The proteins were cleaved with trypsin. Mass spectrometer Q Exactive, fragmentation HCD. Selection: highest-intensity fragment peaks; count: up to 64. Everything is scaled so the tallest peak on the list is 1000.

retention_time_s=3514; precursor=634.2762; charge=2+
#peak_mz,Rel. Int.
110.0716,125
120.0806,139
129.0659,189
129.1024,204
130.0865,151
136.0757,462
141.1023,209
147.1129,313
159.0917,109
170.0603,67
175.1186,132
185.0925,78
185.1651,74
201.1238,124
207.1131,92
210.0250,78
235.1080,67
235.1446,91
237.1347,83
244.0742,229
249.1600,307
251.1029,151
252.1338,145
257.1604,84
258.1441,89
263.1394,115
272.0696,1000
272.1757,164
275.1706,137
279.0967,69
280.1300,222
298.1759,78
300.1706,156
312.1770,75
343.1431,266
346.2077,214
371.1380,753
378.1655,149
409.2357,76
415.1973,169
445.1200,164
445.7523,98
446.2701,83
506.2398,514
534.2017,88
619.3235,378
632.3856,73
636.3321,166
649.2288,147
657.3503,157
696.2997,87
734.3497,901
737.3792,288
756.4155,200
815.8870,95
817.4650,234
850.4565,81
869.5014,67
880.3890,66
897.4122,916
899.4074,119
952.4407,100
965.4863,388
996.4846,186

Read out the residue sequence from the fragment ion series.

Converting the precursor at m/z 634.2762 (2+) to neutral mass gives 1266.538 Da.

Take water plus a proton (19.018) as the start and read the y series from the C-terminus:
y1 147.1129: +128.0951 = K
y2 275.1706: +128.0577 = Q
y3 346.2077: +71.0371 = A
y4 506.2398: +160.0321 = C(+57.02)
y5 619.3235: +113.0837 = L/I
y6 734.3497: +115.0262 = D
y7 897.4122: +163.0625 = Y
y8 996.4846: +99.0724 = V
How far from the last y ion to MH+? 271.06 = a gap, left open

b-ion ladder, read starting at the N-terminus, from a single proton (1.007):
b(n) 272.0696: +271.0623 = a gap, left open
b(n) 371.1380: +99.0684 = V
b(n) 534.2017: +163.0637 = Y
b(n) 649.2288: +115.0271 = D

Together the steps give (271.0623 Da)VYDLC(+57.02)AQK, with each open stretch written as its mass. Read L as L or I.

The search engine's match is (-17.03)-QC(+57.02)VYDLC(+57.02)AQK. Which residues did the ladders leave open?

271.0623 = (-17.03)-QC(+57.02) (calculated 271.063)
Peptide mass: 1266.537 Da (calculated).

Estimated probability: 99%
Peak annotations: y1-H2O = 129.10, y1-NH3 = 130.09, imm(Y) = 136.08, y1 = 147.11, internal VY-CO = 235.14, a2 = 244.07, internal YD-CO = 251.10, y2-H2O = 257.16, y2-NH3 = 258.14, internal VY = 263.14, b2 = 272.07, y2 = 275.17, internal YD = 279.10, a3 = 343.14, y3 = 346.21, b3 = 371.14, internal VYD = 378.17, y4 = 506.24, b4 = 534.20, y5 = 619.32, b5 = 649.23, y6 = 734.35, y7-NH3 = 880.39, y7 = 897.41, y8 = 996.48